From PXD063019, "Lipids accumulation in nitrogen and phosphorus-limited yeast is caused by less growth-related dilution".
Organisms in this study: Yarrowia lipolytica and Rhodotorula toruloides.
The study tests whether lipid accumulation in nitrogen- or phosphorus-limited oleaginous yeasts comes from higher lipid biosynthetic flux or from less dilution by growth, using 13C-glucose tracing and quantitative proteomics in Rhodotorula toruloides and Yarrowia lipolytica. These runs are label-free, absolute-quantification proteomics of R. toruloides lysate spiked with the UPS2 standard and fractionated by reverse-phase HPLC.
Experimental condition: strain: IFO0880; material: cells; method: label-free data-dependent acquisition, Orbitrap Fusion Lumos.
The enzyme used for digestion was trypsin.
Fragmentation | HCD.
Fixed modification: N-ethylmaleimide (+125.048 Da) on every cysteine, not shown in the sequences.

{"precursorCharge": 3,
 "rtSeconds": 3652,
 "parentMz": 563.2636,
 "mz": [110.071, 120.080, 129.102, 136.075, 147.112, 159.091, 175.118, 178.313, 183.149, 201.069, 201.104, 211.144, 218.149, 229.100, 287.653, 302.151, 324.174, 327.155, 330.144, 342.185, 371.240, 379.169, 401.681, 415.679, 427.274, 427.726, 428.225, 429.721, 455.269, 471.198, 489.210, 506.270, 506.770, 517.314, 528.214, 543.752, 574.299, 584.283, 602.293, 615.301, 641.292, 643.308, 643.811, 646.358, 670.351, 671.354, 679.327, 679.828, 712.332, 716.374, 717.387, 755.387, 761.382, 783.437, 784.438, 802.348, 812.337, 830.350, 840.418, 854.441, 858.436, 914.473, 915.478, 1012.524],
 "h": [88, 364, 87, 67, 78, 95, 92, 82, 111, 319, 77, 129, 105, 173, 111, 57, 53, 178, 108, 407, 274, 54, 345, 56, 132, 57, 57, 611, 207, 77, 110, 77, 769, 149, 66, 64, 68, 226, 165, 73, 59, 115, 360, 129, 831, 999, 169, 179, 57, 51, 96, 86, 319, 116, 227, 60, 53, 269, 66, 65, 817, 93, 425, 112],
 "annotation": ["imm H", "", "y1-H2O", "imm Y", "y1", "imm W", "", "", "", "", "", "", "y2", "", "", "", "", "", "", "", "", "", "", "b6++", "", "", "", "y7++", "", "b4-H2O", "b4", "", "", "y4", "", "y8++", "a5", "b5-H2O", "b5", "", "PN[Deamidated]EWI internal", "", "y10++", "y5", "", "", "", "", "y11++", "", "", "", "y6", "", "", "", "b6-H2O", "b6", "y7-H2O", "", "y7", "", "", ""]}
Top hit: TYHSLCPN[Deamidated]EWIAK
How sure: 99%
PTMs: deamidation on N8
Error: -1.3 ppm
Residues whose order the peaks leave open: T1-Y2, W10-I11